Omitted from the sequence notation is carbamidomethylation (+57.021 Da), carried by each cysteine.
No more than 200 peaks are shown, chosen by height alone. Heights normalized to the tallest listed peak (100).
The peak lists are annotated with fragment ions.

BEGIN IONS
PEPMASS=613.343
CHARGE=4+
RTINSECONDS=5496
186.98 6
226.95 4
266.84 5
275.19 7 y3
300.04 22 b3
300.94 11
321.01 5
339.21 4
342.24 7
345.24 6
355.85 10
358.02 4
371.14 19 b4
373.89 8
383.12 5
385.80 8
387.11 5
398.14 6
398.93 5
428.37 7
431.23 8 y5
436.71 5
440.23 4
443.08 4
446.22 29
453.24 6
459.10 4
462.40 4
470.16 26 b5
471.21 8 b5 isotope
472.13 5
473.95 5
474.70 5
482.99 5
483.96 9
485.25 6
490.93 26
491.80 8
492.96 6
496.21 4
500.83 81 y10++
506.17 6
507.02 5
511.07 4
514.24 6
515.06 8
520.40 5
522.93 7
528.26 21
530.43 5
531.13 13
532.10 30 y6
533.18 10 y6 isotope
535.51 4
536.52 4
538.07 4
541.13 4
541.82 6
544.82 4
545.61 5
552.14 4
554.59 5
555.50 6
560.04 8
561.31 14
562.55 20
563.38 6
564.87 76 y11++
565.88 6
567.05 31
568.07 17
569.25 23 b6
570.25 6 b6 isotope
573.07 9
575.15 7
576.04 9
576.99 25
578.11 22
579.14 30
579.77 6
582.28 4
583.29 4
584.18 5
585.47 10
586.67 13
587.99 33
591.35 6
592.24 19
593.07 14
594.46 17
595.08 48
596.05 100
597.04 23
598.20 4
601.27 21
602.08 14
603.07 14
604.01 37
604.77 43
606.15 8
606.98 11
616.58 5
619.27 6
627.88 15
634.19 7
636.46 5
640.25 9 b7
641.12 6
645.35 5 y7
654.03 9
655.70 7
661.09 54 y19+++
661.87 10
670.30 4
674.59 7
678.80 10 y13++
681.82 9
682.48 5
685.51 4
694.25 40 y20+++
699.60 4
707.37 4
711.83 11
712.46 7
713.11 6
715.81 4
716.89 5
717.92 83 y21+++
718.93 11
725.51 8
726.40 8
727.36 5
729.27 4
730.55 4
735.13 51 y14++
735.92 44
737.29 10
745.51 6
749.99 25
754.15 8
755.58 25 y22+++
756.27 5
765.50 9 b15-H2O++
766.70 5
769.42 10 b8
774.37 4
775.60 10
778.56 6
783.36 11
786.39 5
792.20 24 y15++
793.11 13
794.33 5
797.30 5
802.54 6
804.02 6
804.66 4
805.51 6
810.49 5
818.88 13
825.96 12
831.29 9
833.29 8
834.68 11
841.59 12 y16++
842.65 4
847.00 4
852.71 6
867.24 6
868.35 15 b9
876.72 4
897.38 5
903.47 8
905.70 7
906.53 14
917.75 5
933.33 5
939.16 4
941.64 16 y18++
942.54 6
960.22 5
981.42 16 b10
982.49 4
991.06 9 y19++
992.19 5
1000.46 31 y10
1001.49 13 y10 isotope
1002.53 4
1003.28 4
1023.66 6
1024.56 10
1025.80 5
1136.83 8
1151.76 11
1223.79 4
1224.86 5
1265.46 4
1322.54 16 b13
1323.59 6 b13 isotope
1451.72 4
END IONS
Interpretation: DAIAVVAEVLNQVKPEEITGVAGK - very high
Formula: C108H184N28O36; Cleavages seen: 16 of 23; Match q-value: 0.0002; Residues whose order the peaks leave open: D1-A2, Q12-V13, P15-E17, G20-V21, A22-K24

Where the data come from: The enzyme used for digestion was trypsin. For these spectra the fragmentation method was CID. Fragments were measured at unit resolution, so match them within 0.5 m/z.